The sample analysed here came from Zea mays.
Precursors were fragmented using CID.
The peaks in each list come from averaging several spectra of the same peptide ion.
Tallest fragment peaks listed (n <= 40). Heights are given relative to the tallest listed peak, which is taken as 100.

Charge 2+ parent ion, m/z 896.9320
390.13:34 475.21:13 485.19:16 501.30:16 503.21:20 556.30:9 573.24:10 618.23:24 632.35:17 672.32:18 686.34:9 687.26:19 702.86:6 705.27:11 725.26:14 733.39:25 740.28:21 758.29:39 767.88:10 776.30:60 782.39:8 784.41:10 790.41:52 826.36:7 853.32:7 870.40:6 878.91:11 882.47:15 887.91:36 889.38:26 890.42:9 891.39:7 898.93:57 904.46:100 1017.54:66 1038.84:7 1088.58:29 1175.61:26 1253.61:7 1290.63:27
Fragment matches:
| m/z | ion |
|---|---|
| 501.30 | y4 |
| 632.35 | y5 |
| 733.39 | y6 |
| 790.41 | y7 |
| 904.46 | y8 |
| 1017.54 | y9 |
| 1088.58 | y10 |
| 1175.61 | y11 |
| 1290.63 | y12 |
| 767.88 | y14++ |
| 390.13 | b3 |
| 503.21 | b4 |
| 618.23 | b5 |
| 705.27 | b6 |
| 776.30 | b7 |
| 889.38 | b8 |
| 485.19 | b4-H2O |
| 687.26 | b6-H2O |
| 758.29 | b7-H2O |
| 475.21 | a4 |
| 887.91 | precursor-H2O++ |
Proposed sequence: EEMLDSAINGTMNVLR
Posterior probability: 0.99
Other candidates: nothing close
Modified residues: none; Molecular formula: C73H125N21O27S2; Bond coverage: 11 of 15; Stretches of unproven order: N13-R16